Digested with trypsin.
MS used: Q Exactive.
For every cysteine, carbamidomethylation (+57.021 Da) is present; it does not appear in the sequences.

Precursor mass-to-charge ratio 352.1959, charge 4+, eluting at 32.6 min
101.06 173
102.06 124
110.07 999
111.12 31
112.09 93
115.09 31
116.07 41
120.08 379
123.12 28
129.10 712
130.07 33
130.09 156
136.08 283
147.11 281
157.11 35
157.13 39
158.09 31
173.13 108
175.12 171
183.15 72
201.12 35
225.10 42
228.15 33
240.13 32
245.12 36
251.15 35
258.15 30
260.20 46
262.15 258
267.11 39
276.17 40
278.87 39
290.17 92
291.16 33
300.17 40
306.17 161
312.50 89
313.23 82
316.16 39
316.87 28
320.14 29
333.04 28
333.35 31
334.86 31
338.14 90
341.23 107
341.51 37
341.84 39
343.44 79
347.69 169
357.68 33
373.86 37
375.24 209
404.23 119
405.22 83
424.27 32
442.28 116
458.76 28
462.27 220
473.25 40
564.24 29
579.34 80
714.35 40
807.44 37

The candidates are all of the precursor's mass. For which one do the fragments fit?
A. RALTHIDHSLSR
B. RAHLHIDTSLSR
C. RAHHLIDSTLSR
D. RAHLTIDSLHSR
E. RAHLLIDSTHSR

A. Number of matched b and y ions: 14 for A, 5 for B, 4 for C, 10 for D and 3 for E.

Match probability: 0.99
Matched peaks: 110.07 [Imm-H] | 112.09 [Imm-R-NH3] | 157.11 [y1-H2O] | 158.09 [y1-NH3] | 173.13 [internal SL-CO] | 175.12 [y1] | 201.12 [internal SL] | 225.10 [internal HS] | 228.15 [b2] | 245.12 [y2-NH3] | 251.15 [internal HI] | 262.15 [y2] | 290.17 [b5^2] | 291.16 [y5-H2O^2] | 300.17 [y5^2] | 313.23 [a3] | 341.23 [b3] | 347.69 [precursor-H2O^4] | 357.68 [y6^2] | 375.24 [y3] | 404.23 [b7^2] | 405.22 [y7-H2O^2] | 424.27 [b4-H2O] | 442.28 [b4] | 462.27 [y4] | 579.34 [b5] | 714.35 [y6] | 807.44 [b7]